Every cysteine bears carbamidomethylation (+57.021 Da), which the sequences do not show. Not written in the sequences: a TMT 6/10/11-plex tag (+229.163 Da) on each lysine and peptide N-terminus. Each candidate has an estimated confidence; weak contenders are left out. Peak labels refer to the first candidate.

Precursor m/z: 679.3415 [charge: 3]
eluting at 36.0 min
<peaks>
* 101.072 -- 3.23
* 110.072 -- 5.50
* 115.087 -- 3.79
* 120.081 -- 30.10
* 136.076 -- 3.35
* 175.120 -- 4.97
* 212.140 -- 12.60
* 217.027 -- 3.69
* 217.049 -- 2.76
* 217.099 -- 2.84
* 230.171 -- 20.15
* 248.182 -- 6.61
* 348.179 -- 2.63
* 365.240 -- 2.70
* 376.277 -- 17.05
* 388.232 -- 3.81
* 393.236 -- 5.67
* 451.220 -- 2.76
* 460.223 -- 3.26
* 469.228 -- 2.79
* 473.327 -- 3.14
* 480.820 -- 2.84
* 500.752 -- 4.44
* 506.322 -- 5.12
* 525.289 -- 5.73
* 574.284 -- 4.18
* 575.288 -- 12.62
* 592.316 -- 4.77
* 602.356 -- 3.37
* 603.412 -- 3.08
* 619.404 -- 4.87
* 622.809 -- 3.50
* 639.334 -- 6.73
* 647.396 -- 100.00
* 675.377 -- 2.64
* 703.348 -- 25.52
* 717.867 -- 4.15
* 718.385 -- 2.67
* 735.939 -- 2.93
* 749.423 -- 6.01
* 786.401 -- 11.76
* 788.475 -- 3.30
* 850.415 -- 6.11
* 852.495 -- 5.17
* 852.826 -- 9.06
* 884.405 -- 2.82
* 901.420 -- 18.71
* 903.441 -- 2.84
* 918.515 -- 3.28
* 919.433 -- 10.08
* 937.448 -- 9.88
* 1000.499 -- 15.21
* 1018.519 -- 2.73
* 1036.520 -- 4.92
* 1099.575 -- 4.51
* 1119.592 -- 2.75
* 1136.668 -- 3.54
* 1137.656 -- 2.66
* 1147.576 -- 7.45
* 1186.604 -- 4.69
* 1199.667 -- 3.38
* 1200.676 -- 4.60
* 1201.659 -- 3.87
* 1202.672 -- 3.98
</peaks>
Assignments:
y1: 175.120
y3: 388.232
y4: 525.289
y5: 639.334
y6: 786.401
y7: 901.420
y7^2+: 451.220
y8: 1000.499
y8^2+: 500.752
y9: 1099.575
y10: 1186.604
b3: 575.288
b4: 703.348
b5: 850.415
b6: 937.448
b7: 1036.520
y7-NH3: 884.405
b6-H2O: 919.433
b7-H2O: 1018.519
imm(Q): 101.072
imm(H): 110.072
imm(F): 120.081
whole tag: 230.171
Peptide call: TEDQFSVVDFNHNVR, 99%
Modified residues: only the fixed ones
Chemical formula: C86[13C]4H135N24[15N]O29
Mass error: +3.2 ppm
Intensity explained: 44%
Cleavages seen: 11 of 14
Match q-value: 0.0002
Precursor neutral mass: 2035.003 Da

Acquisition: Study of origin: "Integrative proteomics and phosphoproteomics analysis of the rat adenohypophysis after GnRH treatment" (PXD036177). This sample is of Rattus norvegicus origin. Recorded for this sample: material: adenohypophysis; multiplexed conditions: negative control and GnRH (gonadorelin) treated. Digestion of the proteins employed trypsin. The instrument was Q Exactive HF, and the fragmentation method was HCD.